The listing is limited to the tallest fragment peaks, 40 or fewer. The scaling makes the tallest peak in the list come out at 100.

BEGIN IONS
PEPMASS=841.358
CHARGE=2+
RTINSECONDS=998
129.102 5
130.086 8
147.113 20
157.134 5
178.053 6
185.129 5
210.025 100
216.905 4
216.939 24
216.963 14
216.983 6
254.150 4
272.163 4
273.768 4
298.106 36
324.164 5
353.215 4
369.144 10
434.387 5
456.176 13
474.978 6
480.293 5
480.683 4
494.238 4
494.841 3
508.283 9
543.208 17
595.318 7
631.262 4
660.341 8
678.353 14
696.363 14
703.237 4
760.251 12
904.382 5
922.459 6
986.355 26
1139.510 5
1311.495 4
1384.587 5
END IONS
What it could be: {"AISVHSTPEGC[+57.0215]SSAC[+47.9847]K": "90%"}
Mods: carbamidomethylation on C11 and trioxidation on C15
Molecular formula: C65H108N20O28S2
Share of listed intensity explained: 55%
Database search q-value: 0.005
Source protein: Insulin-like growth factor 2 mRNA-binding protein 1 (IGF2BP1, Q9NZI8)
Residues: 243-258
Marked peaks:
ion	m/z
y2	298.106
y9	986.355
y1	147.113
y5	543.208
b7	696.363
b7-H2O	678.353
y4	456.176
y7	760.251
y3	369.144
b5	508.283
y1-NH3	130.086
b6	595.318
b9	922.459
y1-H2O	129.102
int. SVH	324.164
b2	185.129
a5	480.293
a2	157.134
b11	1139.510
b3-H2O	254.150
b4-H2O	353.215
b3	272.163
y12	1311.495
y6	703.237

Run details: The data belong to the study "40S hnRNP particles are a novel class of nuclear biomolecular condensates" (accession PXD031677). The sample was obtained from Homo sapiens. Proteolysis was carried out with trypsin.